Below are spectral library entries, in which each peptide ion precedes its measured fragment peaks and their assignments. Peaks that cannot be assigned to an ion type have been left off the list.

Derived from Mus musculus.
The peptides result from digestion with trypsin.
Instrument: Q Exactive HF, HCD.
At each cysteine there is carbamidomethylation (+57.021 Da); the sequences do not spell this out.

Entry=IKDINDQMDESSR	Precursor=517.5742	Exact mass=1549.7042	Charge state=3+
    {101.071, 12} <imm. Q>
    {102.055, 24} <imm. E>
    {104.053, 84} <imm. M>
    {158.092, 17} <y1-NH3>
    {175.118, 43} <y1>
    {262.149, 18} <y2>
    {349.182, 51} <y3>
    {357.211, 18} <b3>
    {460.212, 21} <y4-H2O>
    {470.296, 14} <b4>
    {478.226, 54} <y4>
    {593.252, 100} <y5>
    {724.290, 44} <y6>
Est. probability: 0.99

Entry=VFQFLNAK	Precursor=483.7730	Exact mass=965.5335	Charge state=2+
    {101.071, 14} <imm. Q>
    {120.081, 100} <imm. F>
    {129.102, 37} <y1-H2O>
    {130.086, 12} <y1-NH3>
    {147.113, 18} <y1>
    {200.139, 4} <y2-H2O>
    {201.123, 11} <y2-NH3>
    {218.149, 6} <y2>
    {219.149, 29} <a2>
    {228.134, 6} <internal-LN>
    {247.144, 5} <b2>
    {276.133, 10} <internal-FQ>
    {315.166, 7} <y3-NH3>
    {332.192, 12} <y3>
    {375.202, 5} <b3>
    {445.276, 7} <y4>
    {592.344, 13} <y5>
    {703.374, 12} <y6-NH3>
    {720.401, 10} <y6>
    {867.471, 4} <y7>
Est. probability: 0.99

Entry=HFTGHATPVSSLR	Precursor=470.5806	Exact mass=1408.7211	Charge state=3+
    {110.071, 100} <imm. H>
    {167.093, 4} <internal-GH-CO>
    {169.133, 15} <internal-PV-CO>
    {173.092, 3} <internal-AT>
    {175.118, 17} <y1>
    {195.087, 4} <internal-GH>
    {197.128, 8} <internal-PV>
    {209.103, 3} <internal-HA>
    {257.139, 8} <a2>
    {284.160, 3} <internal-PVS>
    {285.135, 12} <b2>
    {290.634, 14} <b5++>
    {326.153, 3} <b6++>
    {329.696, 3} <y6++>
    {367.171, 3} <internal-TGHA>
    {376.677, 3} <b7++>
    {415.206, 3} <a4>
    {443.203, 15} <b4>
    {462.266, 26} <y4>
    {552.267, 6} <a5>
    {561.335, 15} <y5>
    {580.261, 10} <b5>
    {641.361, 3} <y6-NH3>
    {658.387, 72} <y6>
    {759.433, 10} <y7>
    {812.459, 5} <y8-H2O>
    {830.472, 8} <y8>
Est. probability: 0.99